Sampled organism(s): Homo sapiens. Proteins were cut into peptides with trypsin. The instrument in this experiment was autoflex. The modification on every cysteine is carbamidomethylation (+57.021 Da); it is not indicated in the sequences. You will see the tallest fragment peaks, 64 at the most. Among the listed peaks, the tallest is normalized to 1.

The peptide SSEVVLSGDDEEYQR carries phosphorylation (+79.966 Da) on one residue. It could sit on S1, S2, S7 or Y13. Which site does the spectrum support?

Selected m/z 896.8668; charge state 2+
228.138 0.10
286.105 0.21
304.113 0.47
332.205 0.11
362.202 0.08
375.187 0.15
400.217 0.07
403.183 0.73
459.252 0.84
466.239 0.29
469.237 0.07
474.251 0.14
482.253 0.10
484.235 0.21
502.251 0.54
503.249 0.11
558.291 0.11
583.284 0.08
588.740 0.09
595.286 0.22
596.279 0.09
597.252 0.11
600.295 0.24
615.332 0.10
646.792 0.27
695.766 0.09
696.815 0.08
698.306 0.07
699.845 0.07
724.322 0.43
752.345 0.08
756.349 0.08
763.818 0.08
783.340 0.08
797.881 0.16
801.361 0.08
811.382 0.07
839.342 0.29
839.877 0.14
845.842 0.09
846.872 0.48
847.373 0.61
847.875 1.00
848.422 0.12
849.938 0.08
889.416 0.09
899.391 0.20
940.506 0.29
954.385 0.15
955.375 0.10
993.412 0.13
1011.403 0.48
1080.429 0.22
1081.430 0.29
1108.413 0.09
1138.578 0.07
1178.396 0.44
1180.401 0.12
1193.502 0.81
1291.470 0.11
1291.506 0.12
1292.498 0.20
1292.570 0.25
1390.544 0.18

The fragment evidence, b3 at 304.113, b4 at 403.183 and b5 at 502.251, agrees with S7 but not with S2. S7 fits b3 at 304.113, b4 at 403.183 and b5 at 502.251; the alternative, S1, fails to. S7 accounts for y3 at 466.239, y5 at 724.322 and y8 at 1011.403, which Y13 cannot do. S7 is the modified position, so the peptide reads SSEVVLS[Phospho]GDDEEYQR.

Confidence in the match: 99%
Annotated peaks: 466.239 y3, 595.286 y4, 724.322 y5, 1011.403 y8, 1178.396 y9, 1291.470 y10, 1390.544 y11, 695.766 y11^2+, 304.113 b3, 403.183 b4, 502.251 b5, 615.332 b6, 839.342 b8, 954.385 b9, 1080.429 y9-H3PO4, 1193.502 y10-H3PO4, 597.252 y10-H3PO4^2+, 1292.570 y11-H3PO4, 646.792 y11-H3PO4^2+, 286.105 b3-H2O, 484.235 b5-H2O, 375.187 a4, 474.251 a5, 847.875 precursor-H3PO4^2+, 1081.430 y9-H3PO4 iso1